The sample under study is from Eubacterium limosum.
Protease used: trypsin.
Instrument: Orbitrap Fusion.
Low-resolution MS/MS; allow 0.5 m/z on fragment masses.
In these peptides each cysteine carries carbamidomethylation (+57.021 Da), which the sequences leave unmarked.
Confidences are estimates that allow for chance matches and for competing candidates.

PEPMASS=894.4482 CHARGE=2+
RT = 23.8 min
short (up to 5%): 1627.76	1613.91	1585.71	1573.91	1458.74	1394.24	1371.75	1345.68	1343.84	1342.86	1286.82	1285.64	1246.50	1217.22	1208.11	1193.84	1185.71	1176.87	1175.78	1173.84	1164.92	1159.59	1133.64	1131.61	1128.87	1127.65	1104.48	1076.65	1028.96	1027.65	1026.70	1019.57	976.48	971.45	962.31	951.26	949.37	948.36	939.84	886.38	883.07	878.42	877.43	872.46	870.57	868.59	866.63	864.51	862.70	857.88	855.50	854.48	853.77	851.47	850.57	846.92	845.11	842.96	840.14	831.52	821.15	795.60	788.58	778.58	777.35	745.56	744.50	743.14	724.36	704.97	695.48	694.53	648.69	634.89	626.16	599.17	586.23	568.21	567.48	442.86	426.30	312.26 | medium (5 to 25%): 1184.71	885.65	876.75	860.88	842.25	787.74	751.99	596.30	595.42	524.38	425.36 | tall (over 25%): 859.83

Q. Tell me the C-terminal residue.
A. R, arginine.

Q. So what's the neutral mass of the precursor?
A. Neutral mass = 2 × (m/z − 1.00728) = 1786.882 Da.

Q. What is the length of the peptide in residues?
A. Peptide length = 17 residues.

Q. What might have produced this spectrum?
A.
* TLACGTGTCATVAVLHR (confidence 0.99)

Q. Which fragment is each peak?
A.
- y2, 312.26
- y3, 425.36
- y4, 524.38
- y5, 595.42
- y7, 795.60
- y8, 866.63
- y9, 1026.70
- y10, 1127.65
- y11, 1184.71
- y12, 1285.64
- y13, 1342.86
- y14++, 751.99
- y15++, 787.74
- b16, 1613.91
- b14-H2O, 1345.68
- parent-H2O++, 885.65
- y3 isotope, 426.30
- y11 isotope, 1185.71
- y12 isotope, 1286.82
- y13 isotope, 1343.84